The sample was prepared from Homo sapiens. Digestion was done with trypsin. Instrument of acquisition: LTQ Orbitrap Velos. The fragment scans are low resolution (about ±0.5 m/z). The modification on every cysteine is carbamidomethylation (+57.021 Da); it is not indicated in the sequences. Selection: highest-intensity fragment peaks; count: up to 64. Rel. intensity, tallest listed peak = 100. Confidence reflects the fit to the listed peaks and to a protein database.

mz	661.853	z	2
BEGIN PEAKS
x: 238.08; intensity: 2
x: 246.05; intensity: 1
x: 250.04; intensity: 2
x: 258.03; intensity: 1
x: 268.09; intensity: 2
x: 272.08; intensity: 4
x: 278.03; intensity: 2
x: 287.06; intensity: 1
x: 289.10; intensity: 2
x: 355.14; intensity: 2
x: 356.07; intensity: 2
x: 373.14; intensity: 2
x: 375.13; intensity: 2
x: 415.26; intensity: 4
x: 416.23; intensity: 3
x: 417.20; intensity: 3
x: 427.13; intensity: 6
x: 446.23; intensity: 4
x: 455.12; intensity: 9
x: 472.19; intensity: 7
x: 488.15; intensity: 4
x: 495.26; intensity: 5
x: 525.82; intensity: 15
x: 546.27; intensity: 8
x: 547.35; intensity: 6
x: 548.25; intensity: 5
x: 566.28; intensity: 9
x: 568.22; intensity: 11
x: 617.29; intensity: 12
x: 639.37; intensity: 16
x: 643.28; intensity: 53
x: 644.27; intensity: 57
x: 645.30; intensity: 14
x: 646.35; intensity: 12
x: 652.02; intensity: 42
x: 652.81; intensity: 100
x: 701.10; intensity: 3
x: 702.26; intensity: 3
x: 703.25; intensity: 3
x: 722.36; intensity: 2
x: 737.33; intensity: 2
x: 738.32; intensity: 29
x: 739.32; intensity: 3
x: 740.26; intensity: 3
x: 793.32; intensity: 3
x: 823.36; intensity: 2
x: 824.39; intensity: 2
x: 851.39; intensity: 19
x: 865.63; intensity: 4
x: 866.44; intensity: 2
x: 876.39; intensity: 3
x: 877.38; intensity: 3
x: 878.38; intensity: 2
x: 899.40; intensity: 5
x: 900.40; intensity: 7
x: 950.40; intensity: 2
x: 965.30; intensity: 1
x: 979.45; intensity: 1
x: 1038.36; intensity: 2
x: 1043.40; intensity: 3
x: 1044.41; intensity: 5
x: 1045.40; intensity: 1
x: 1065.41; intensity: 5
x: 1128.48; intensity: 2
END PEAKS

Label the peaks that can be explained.
y2 +SR(+6.02) 268.09 | y4 +NL 495.26 | y5 +A 566.28 | y7 +AT 738.32 | y8 +I 851.39 | b2 +QE 258.03 | b3 +D 373.14 | b4 +V 472.19 | b3-NH3 356.07 | b4-NH3 455.12 | b5-NH3 568.22 | b6-NH3 639.37 | precursor-H2O²⁺ 652.81

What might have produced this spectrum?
{"QEDVIATANLSR(+6.02)": "99%"}

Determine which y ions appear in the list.
y2, y4, y5, y7 and y8.

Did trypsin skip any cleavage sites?
None were missed.

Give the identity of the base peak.
m/z 652.81 is due to precursor-H2O²⁺, that is, the whole peptide after loss of water.

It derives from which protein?
Talin-1 (TLN1, Q9Y490), residues 2198 to 2209 (shared; other genes: 1).